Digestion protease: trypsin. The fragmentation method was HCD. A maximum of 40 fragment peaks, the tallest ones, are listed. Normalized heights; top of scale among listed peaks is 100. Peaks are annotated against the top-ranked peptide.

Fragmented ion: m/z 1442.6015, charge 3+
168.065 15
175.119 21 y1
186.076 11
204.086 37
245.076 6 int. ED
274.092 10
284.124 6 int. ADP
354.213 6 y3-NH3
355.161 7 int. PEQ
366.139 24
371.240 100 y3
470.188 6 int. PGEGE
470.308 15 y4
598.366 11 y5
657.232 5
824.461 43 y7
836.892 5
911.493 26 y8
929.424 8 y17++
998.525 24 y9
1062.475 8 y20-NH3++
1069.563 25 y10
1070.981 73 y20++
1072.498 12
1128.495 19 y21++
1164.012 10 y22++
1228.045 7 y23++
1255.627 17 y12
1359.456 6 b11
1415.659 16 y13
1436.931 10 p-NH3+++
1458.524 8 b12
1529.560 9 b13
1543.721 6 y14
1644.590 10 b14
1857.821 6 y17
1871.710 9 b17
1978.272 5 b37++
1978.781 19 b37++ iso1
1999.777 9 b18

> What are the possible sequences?
- (-17.03)-QEDEQDTDYDHVADGGLQADPGEGEQQC(+57.02)GEASSPEQVPVR - 99%

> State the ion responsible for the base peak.
The signal at m/z 371.240 corresponds to y3, namely the last 3 residues (PVR), charge 1+.

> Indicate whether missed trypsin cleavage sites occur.
None.

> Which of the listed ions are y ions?
y1, y3, y4, y5, y7, y8, y9, y10, y12, y13, y14, y17, y20, y21, y22 and y23.

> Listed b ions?
b11, b12, b13, b14, b17, b18 and b37.